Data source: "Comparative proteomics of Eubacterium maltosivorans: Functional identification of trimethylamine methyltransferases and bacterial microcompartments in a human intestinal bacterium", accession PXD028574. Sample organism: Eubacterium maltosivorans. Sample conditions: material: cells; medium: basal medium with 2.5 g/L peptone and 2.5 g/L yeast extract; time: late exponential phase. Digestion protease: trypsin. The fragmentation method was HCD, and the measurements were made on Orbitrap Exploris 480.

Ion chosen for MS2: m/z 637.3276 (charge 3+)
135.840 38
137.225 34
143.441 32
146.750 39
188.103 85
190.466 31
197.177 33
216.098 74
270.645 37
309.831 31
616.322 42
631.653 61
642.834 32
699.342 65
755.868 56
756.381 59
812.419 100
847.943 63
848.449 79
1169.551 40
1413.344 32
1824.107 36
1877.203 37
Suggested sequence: NTALLDILEHC[+71.0371]PDEKK (35%)
Measured neutral mass: 1908.961 Da
Assignments:
188.10: a2
216.10: b2
616.32: y5
631.65: prec-NH3(3+)
699.34: y11(2+)
755.87: y12(2+)
812.42: y13(2+)
847.94: y14(2+)
848.45: y14(2+) M+1
1169.55: y9